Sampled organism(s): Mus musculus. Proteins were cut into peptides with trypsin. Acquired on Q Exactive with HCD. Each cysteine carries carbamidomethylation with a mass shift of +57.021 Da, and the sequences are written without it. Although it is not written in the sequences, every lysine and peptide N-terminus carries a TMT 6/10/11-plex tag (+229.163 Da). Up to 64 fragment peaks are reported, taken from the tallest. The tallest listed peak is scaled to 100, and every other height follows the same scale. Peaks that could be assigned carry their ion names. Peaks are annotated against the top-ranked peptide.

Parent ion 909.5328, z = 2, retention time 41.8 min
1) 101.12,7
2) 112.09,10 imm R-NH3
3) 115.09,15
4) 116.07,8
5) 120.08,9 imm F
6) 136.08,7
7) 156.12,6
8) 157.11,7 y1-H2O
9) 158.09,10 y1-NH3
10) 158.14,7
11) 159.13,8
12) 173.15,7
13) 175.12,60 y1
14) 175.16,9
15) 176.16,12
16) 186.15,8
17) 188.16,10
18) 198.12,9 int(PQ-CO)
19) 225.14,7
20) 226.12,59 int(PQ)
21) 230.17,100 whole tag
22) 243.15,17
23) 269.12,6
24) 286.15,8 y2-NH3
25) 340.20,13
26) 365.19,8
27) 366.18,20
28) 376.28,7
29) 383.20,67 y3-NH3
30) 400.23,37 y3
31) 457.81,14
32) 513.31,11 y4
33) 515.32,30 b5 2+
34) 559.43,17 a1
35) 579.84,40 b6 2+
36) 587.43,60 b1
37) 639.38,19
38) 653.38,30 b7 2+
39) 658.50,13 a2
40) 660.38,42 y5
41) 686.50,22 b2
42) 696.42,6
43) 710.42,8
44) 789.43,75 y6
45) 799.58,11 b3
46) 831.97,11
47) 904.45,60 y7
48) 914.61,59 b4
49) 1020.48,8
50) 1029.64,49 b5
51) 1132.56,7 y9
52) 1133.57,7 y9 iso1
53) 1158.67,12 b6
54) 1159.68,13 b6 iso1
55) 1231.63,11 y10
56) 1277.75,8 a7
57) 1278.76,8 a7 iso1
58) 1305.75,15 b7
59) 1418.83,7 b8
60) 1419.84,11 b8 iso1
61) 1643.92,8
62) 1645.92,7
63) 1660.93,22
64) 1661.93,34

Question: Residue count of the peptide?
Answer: The peptide is 11 residues long.

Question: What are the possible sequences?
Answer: KVIDDEFLPQR
Certainty: 99%

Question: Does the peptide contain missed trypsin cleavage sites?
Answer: n = 1; after K1.

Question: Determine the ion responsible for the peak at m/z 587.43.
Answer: The ion observed at m/z 587.43 is b1. It represents the first residue (K), charge 1+.

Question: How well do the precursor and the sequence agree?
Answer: The theoretical value, m/z 909.5299, yields a relative error of +3.2 ppm.